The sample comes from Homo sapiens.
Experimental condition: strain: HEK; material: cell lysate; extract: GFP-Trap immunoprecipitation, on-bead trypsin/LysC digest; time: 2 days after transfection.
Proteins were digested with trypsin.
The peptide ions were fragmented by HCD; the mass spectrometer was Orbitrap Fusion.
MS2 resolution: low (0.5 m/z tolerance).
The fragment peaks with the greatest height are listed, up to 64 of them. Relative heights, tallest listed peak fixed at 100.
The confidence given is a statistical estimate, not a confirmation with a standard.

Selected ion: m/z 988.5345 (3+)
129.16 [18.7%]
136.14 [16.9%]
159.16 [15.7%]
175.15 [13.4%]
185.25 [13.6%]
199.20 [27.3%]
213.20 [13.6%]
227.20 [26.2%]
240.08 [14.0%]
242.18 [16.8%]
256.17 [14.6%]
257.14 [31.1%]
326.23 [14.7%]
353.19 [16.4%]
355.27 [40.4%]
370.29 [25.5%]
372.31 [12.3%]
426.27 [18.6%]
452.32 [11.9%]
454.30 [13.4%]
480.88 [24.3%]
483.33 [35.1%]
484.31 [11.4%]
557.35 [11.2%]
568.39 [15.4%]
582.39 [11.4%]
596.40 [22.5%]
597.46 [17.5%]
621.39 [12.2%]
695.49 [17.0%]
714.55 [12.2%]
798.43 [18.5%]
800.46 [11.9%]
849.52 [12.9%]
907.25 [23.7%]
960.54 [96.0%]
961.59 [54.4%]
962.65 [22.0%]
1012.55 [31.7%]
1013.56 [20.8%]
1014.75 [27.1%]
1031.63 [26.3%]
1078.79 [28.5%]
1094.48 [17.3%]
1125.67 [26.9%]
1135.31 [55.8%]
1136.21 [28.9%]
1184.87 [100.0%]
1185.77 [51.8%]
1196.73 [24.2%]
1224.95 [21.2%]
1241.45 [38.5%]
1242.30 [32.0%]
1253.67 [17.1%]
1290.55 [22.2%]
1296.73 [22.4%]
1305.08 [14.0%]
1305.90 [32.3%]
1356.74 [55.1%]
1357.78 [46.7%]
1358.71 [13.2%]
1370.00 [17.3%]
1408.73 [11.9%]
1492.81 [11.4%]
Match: ILQQIVLQDERGVDPDLAPLENFNVK
P(correct): 90%
Chemical formula: C132H215N35O42
Mass error: +1.8 ppm
Share of listed intensity explained: 51%
Cleavages seen: 12 of 25
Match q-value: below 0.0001
Protein: Disheveled-associated activator of morphogenesis 2 (DAAM2, Q86T65)
Position in protein: 404-429
Precursor neutral mass: 2962.582 Da
Interpreted peaks:
| m/z | ion |
|---|---|
| 1184.87 | y21²⁺ |
| 960.54 | y8 |
| 1135.31 | y20²⁺ |
| 1356.74 | y12 |
| 961.59 | y8 isotope |
| 1357.78 | y12 isotope |
| 355.27 | b3 |
| 1241.45 | y22²⁺ |
| 483.33 | b4 |
| 1078.79 | y19²⁺ |
| 199.20 | a2 |
| 1014.75 | y18²⁺ |
| 1031.63 | y9 |
| 227.20 | b2 |
| 480.88 | y8²⁺ |
| 596.40 | b5 |
| 129.16 | y1-H2O |
| 695.49 | b6 |
| 242.18 | b4²⁺ |
| 568.39 | a5 |
| 1305.08 | y23²⁺ |
| 621.39 | y5 |
| 484.31 | b4 isotope |
| 1492.81 | b13 |